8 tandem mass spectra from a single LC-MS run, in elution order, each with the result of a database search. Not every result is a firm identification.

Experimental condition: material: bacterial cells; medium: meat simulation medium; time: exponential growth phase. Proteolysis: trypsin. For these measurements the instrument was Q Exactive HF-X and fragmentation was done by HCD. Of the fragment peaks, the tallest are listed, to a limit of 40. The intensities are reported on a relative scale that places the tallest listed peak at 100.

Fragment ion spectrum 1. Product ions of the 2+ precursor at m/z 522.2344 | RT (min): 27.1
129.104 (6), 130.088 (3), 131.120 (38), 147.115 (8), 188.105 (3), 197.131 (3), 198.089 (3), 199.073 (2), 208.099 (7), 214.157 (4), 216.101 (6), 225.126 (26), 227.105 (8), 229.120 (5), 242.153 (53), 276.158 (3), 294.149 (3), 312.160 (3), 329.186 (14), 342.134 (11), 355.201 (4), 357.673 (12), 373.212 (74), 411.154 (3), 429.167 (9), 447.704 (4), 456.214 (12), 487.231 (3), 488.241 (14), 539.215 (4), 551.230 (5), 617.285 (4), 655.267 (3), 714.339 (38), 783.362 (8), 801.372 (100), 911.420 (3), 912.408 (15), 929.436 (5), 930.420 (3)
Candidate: LDTYGDGM(ox)R
Estimated confidence: 90%
Fragment ions:
- 551.230: y(5)
- 229.120: b(2)
- 312.160: b(3)-H2O

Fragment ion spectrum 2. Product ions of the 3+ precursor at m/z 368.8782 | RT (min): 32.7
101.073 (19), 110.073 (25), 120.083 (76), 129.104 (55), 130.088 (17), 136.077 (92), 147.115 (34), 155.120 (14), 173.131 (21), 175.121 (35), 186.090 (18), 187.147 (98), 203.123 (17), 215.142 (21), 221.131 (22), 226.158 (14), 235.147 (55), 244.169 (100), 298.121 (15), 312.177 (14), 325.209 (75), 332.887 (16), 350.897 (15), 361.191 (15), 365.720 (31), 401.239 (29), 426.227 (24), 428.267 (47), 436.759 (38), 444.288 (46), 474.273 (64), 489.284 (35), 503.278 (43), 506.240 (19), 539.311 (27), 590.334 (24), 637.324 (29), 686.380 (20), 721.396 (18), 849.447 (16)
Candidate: VGNIKDYAPK
Estimated confidence: 90%
Fragment ions:
- 147.115: y(1)
- 244.169: y(2)
- 721.396: y(6)
- 503.278: y(9)²⁺
- 130.088: y(1)-NH3
- 226.158: y(2)-H2O
- 129.104: a(2)
- 136.077: imm Y
Probable co-eluting peptide: AGQYFINHR, 3+, precursor 369.19. Ions: y(1) 175.121, y(3) 426.227, y(4) 539.311, y(5) 686.380, y(6) 849.447

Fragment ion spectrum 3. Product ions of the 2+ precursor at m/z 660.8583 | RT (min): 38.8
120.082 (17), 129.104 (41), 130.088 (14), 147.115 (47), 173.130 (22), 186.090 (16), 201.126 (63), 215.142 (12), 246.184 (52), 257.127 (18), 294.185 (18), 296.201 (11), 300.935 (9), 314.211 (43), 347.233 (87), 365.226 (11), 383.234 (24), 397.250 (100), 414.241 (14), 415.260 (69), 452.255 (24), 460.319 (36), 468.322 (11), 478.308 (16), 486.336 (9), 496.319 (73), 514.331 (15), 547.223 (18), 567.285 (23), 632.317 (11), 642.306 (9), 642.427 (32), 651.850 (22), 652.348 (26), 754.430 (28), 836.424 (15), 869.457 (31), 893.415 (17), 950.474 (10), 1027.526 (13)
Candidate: no confident match

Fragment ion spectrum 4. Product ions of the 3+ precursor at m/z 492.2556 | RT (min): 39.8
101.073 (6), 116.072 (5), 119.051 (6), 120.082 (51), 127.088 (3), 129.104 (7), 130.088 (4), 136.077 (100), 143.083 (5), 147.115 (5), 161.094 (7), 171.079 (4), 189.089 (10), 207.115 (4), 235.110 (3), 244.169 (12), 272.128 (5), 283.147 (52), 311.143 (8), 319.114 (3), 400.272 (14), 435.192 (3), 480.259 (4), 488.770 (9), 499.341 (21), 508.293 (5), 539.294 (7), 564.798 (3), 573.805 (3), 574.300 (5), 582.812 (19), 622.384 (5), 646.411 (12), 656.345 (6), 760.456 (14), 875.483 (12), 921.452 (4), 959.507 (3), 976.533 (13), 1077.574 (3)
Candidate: YFSTTDNFVRPK
Estimated confidence: 99%
Fragment ions:
- 147.115: y(1)
- 244.169: y(2)
- 400.272: y(3)
- 499.341: y(4)
- 646.411: y(5)
- 760.456: y(6)
- 875.483: y(7)
- 976.533: y(8)
- 488.770: y(8)²⁺
- 1077.574: y(9)
- 539.294: y(9)²⁺
- 582.812: y(10)²⁺
- 656.345: y(11)²⁺
- 311.143: b(2)
- 129.104: y(1)-H2O
- 130.088: y(1)-NH3
- 959.507: y(8)-NH3
- 480.259: y(8)-NH3²⁺
- 573.805: y(10)-H2O²⁺
- 574.300: y(10)-NH3²⁺
- 283.147: a(2)
- 161.094: ST-CO internal
- 171.079: ST-H2O internal
- 189.089: ST internal
- 207.115: FS-CO internal
- 235.110: FS internal
- 120.082: imm F
- 136.077: imm Y

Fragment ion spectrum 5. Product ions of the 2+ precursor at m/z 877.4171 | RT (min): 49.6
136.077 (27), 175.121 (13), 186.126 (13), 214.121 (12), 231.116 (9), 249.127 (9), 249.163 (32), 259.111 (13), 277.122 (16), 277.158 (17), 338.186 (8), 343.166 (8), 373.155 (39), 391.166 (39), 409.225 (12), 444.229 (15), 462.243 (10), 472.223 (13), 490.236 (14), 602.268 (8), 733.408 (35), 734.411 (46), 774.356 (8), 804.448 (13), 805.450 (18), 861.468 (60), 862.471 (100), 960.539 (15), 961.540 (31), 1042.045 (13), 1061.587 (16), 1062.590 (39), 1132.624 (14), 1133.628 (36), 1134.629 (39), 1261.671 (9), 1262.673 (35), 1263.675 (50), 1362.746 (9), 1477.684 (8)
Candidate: YIYGNGNGVETYFEK
Estimated confidence: 60%
Fragment ions:
- 1477.684: y(13)
- 277.158: b(2)
- 249.163: a(2)
- 136.077: imm Y

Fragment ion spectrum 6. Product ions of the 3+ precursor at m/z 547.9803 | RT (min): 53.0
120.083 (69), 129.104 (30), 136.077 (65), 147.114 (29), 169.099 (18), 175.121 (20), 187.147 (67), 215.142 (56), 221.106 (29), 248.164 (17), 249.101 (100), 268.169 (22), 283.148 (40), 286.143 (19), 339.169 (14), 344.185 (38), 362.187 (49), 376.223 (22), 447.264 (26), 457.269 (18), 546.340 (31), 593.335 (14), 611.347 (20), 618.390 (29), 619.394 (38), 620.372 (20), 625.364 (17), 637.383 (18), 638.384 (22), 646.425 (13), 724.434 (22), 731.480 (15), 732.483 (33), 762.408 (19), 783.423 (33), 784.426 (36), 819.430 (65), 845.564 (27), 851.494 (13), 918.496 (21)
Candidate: TLEIPAVVGSEVATQK
Estimated confidence: 98%
Fragment ions:
- 147.114: y(1)
- 376.223: y(3)
- 447.264: y(4)
- 762.408: y(7)
- 819.430: y(8)
- 918.496: y(9)
- 593.335: y(12)²⁺
- 215.142: b(2)
- 344.185: b(3)
- 457.269: b(4)
- 625.364: b(6)
- 724.434: b(7)
- 129.104: y(1)-H2O
- 187.147: a(2)
- 268.169: PAV internal

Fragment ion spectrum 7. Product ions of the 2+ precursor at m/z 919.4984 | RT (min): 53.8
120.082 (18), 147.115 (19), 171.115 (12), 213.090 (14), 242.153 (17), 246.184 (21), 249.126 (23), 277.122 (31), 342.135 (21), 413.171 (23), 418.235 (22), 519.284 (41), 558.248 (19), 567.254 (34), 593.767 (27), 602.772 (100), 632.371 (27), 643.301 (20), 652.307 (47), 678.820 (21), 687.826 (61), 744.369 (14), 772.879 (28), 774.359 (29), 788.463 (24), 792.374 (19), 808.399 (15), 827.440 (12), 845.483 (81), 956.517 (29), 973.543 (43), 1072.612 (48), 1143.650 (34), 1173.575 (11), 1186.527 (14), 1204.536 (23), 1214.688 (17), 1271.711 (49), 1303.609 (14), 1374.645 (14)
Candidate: KAVYGADGTDLNTREVK with an M+1 precursor
Estimated confidence: 55%
Fragment ions:
- 147.115: y(1)
- 246.184: y(2)
- 632.371: y(5)
- 519.284: b(5)
- 956.517: y(8)-H2O
- 744.369: b(8)-H2O

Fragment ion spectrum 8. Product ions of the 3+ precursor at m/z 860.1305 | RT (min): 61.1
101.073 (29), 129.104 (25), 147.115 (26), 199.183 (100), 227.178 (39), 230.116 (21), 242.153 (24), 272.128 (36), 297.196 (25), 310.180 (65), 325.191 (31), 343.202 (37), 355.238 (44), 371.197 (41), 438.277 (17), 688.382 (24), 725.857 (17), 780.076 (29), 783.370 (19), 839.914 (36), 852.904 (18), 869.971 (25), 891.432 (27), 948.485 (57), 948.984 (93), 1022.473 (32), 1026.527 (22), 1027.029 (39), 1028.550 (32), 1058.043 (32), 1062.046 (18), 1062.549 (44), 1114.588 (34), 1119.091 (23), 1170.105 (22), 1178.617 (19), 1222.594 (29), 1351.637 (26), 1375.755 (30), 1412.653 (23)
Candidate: AGTILAGVPIYAMTDLKEQMTAQR
Estimated confidence: 60%
Fragment ions:
- 948.485: y(16)²⁺
- 1026.527: y(18)²⁺
- 1062.046: y(19)²⁺
- 230.116: b(3)
- 343.202: b(4)
- 325.191: b(4)-H2O
- 438.277: b(5)-H2O
- 101.073: a(2)
- 948.984: y(16)²⁺+i
- 1027.029: y(18)²⁺+i